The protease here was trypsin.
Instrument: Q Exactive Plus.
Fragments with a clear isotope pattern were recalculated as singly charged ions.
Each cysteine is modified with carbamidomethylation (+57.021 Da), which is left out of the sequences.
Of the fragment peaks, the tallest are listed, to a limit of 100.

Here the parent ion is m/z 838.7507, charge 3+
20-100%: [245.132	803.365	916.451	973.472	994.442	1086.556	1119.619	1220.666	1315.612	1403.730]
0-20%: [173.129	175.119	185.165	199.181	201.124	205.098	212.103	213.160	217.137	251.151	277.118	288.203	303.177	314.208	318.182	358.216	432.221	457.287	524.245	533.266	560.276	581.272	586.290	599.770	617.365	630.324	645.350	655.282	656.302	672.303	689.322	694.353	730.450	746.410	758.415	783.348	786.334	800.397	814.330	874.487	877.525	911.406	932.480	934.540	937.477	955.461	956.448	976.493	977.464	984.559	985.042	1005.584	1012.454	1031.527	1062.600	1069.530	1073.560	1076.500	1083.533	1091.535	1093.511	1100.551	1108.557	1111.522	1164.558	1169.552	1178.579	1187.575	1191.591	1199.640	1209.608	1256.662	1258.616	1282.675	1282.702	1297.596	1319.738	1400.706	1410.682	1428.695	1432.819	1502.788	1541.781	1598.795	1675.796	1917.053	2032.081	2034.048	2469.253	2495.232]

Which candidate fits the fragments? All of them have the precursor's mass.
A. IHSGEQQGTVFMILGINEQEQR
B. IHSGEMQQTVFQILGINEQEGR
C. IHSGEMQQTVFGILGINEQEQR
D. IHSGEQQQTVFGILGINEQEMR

Choose C, IHSGEMQQTVFGILGINEQEQR. Per candidate, the matched b and y ions number 16 for A, 11 for B, 24 for C and 6 for D.

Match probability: 99%
Fragment assignments: 173.129 -> int TV-CO, 175.119 -> y(1), 201.124 -> int TV, 205.098 -> int FG, 251.151 -> b(2), 303.177 -> y(2), 318.182 -> int FGI, 432.221 -> y(3), 524.245 -> b(5), 560.276 -> y(4), 655.282 -> b(6), 689.322 -> y(5), 783.348 -> b(7), 786.334 -> y(6)-NH3, 803.365 -> y(6), 911.406 -> b(8), 916.451 -> y(7), 955.461 -> y(8)-H2O, 956.448 -> y(8)-NH3, 973.472 -> y(8), 994.442 -> b(9)-H2O, 1012.454 -> b(9), 1069.530 -> y(9)-NH3, 1083.533 -> a(10), 1086.556 -> y(9), 1093.511 -> b(10)-H2O, 1111.522 -> b(10), 1199.640 -> y(10), 1256.662 -> y(11), 1297.596 -> b(12)-H2O, 1315.612 -> b(12), 1400.706 -> a(13), 1403.730 -> y(12), 1410.682 -> b(13)-H2O, 1428.695 -> b(13), 1502.788 -> y(13), 1541.781 -> b(14), 1598.795 -> b(15)